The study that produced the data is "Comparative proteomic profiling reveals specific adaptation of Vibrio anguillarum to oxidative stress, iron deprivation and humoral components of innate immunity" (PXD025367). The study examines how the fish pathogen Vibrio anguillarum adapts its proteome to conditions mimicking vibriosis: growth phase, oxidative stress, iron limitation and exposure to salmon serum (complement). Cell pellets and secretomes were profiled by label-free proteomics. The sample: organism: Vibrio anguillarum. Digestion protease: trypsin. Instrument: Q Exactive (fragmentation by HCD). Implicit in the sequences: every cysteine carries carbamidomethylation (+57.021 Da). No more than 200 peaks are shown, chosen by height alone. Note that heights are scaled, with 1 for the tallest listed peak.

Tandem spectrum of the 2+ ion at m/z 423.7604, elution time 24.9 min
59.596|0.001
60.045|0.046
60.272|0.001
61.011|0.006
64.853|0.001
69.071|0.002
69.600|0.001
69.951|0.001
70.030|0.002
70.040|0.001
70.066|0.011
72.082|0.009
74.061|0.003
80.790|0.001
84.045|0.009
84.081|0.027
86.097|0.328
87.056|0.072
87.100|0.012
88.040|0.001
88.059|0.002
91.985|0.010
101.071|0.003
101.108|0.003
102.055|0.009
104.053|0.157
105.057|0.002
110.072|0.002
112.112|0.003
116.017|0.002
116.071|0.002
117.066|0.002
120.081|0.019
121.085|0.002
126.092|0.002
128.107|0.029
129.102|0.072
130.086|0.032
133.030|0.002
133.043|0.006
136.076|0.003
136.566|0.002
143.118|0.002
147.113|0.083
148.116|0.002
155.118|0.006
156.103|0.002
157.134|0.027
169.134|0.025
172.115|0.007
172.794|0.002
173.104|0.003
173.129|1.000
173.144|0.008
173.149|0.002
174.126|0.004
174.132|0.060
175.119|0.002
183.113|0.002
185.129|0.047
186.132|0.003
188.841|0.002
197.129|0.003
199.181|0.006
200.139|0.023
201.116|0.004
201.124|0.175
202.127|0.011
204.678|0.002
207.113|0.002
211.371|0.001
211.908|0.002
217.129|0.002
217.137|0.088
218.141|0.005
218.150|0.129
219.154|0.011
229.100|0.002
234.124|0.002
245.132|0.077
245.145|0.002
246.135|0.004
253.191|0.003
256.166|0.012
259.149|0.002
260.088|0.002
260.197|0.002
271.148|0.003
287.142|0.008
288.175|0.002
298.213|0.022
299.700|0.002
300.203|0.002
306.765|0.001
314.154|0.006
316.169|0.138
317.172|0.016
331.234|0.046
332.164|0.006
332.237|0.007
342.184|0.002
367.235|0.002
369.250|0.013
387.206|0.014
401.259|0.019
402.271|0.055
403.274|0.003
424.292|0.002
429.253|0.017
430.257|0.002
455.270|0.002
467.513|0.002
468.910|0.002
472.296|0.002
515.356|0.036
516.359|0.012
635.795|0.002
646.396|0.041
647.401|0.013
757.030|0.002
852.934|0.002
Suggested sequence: SLMLAIAK
Reliability: 0.99
Not ruled out: nothing close
Modified residues: none; Calculated monoisotopic mass: 845.5045 Da; Precursor error: +2.1 ppm; Explained intensity: 86%; Backbone bonds with an ion: 6 of 7; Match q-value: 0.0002; Observed mass: 845.506 Da
Peaks accounted for: 147.113 (y1 +K), 218.150 (y2 +A), 331.234 (y3 +I), 402.271 (y4 +A), 515.356 (y5 +L), 646.396 (y6 +M), 201.124 (b2 +SL), 332.164 (b3 +M), 129.102 (y1-H2O), 130.086 (y1-NH3), 200.139 (y2-H2O), 183.113 (b2-H2O), 314.154 (b3-H2O), 60.045 (a1), 173.129 (a2), 157.134 (internal-LA-CO), 185.129 (internal-LA), 217.137 (internal-LM-CO), 245.132 (internal-LM), 256.166 (internal-AIA), 298.213 (internal-LAI), 316.169 (internal-MLA), 369.250 (internal-LAIA), 429.253 (internal-LMLA), 84.081 (immonium K-NH3), 86.097 (immonium L/I), 101.108 (immonium K), 104.053 (immonium M), 87.100 (immonium L/I M+1), 105.057 (immonium M M+1), 148.116 (y1 M+1), 186.132 (internal-LA M+1), 202.127 (b2 M+1), 218.141 (internal-LM-CO M+1), 219.154 (y2 M+1), 246.135 (internal-LM M+1), 317.172 (internal-MLA M+1), 332.237 (y3 M+1), 403.274 (y4 M+1), 430.257 (internal-LMLA M+1), 516.359 (y5 M+1), 647.401 (y6 M+1)